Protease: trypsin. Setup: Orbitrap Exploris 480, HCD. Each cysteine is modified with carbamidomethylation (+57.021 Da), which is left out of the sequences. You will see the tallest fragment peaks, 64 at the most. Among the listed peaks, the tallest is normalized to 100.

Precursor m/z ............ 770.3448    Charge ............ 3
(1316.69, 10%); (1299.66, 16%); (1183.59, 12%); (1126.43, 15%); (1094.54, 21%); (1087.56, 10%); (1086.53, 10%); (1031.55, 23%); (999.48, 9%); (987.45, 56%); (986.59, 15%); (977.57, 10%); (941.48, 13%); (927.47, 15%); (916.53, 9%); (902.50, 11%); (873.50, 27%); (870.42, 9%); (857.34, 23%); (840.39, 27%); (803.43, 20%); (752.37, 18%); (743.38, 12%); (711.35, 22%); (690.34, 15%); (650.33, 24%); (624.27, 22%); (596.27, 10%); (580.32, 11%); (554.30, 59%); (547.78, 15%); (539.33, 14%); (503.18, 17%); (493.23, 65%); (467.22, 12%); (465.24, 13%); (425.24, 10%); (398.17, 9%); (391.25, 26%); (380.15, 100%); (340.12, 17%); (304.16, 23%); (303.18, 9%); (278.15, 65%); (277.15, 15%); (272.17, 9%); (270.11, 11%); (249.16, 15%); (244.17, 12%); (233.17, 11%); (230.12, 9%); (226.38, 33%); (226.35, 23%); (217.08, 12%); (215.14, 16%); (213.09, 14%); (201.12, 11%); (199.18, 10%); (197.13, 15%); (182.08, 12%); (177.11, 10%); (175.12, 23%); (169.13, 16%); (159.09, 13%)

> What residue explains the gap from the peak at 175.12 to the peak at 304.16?
gap=129.04; residue=glutamate (E); residue mass=129.04

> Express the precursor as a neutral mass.
It is 2308.013 Da, since (m/z − 1.00728) × 3 gives that value.

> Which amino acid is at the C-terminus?
Arginine, i.e. R.

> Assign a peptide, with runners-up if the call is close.
SDHYPAADPDGPVFEMLYER - secure

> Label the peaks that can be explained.
y1 (175.12) | internal-PDG (270.11) | y2 (304.16) | b3 (340.12) | y3 (467.22) | b4 (503.18) | y4 (580.32) | y5 (711.35) | y6 (840.39) | b8 (857.34) | y7 (987.45) | y8 (1086.53) | b11 (1126.43) | y9 (1183.59)

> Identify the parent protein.
Intermembrane lipid transfer protein VPS13D (VPS13D, Q5THJ4), residues 596 to 615.

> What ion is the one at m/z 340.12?
Ion: b3. m/z: 340.12. Corresponds to the first 3 residues (SDH), charge 1+.